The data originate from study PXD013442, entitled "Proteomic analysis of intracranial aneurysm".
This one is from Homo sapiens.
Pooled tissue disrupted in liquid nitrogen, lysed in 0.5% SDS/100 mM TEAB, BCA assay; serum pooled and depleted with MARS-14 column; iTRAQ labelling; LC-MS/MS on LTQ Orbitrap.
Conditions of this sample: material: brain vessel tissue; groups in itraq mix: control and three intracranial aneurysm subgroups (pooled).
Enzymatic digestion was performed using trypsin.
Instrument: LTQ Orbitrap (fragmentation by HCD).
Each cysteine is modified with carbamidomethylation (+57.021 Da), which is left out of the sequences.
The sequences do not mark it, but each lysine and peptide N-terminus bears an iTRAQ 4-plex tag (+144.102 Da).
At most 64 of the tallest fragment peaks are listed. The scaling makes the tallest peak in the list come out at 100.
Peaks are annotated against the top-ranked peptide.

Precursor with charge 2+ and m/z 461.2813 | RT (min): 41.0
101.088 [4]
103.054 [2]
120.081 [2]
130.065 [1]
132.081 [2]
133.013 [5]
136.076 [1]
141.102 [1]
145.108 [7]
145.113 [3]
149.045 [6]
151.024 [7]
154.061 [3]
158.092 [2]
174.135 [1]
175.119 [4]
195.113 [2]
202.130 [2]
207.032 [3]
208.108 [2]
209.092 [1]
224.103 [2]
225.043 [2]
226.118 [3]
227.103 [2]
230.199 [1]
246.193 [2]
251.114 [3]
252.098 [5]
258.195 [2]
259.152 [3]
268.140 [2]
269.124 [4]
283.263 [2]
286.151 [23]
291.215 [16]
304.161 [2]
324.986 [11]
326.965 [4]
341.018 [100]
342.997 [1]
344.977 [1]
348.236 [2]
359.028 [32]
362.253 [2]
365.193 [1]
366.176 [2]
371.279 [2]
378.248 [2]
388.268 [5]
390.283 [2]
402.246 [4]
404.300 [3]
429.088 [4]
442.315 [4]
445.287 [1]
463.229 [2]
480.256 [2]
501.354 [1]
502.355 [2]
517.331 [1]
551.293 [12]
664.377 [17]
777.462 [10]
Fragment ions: y1 +R (175.119), y2 +E[Dehydrated] (286.151), y4 +PP (480.256), y5 +A (551.293), y6 +I (664.377), b1 +I (258.195), b2 +I (371.279), b3 +A (442.315), y1-NH3 (158.092), y2-H2O (268.140), y2-NH3 (269.124), y3-H2O (365.193), y3-NH3 (366.176), y4-NH3 (463.229), a1 (230.199), cleaved tag (145.108)
Proposed peptide: IIAPPE[Dehydrated]R
Estimated confidence: 90%
Alternative assignments: -
Mods: dehydration on E6
Precursor mass error: -9.2 ppm
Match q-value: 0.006
Neutral mass: 920.548 Da